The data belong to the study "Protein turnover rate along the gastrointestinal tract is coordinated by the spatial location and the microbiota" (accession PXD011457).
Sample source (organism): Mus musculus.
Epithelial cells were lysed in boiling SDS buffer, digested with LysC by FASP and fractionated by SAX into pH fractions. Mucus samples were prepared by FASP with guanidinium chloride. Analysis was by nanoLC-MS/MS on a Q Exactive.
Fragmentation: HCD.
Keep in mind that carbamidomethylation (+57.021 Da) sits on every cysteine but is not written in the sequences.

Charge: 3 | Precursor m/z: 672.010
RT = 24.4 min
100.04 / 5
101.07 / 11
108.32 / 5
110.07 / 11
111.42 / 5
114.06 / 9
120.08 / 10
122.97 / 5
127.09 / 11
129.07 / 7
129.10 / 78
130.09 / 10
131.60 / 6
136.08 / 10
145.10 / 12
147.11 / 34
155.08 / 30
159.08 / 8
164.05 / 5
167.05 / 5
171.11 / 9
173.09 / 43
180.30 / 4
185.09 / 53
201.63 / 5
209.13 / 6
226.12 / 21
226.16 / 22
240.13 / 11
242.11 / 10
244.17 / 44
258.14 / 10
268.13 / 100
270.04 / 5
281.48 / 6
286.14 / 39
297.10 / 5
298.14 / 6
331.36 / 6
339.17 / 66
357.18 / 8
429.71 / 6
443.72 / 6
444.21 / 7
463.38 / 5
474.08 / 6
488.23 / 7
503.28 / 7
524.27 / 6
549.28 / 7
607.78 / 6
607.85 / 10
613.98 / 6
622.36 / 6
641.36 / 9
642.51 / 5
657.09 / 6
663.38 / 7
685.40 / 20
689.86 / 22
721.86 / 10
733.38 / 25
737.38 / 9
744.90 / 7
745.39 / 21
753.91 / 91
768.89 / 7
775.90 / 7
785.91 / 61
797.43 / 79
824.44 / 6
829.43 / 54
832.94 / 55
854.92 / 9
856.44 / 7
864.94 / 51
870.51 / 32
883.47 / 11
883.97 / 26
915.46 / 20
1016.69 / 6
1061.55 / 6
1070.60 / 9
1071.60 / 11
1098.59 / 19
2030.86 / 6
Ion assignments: {"147.11": "y1+", "244.17": "y2+", "685.40": "y6+", "870.51": "y8+", "737.38": "y14++", "785.91": "y15++", "829.43": "y16++", "864.94": "y17++", "915.46": "y18++", "114.06": "b1+", "185.09": "b2+", "286.14": "b3+", "357.18": "b4+", "444.21": "b5+", "129.10": "y1-H2O+", "130.09": "y1-NH3+", "226.16": "y2-H2O+", "753.91": "y15-CH4SO++", "797.43": "y16-CH4SO++", "832.94": "y17-CH4SO++", "856.44": "y17-NH3++", "883.47": "y18-CH4SO++", "268.13": "b3-H2O+", "339.17": "b4-H2O+", "258.14": "a3+", "101.07": "int GA-CO", "127.09": "int PG-CO", "129.07": "int GA", "145.10": "int AT-CO", "155.08": "int PG", "159.08": "int AS", "173.09": "int AT", "226.12": "int PGA", "242.11": "int SPG"}
Sequences that fit:
- [+42.0106]-AATASPGAGRM[+15.9949]DGKPRTSPK: high
Molecular formula: C82H140N28O29S
Calculated monoisotopic mass: 2013.0062 Da
Cleavages seen: 10 of 19
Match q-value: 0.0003
Source protein: Mitochondrial 2-oxoglutarate/malate carrier protein (Slc25a11, Q9CR62)
Taxon: Mus musculus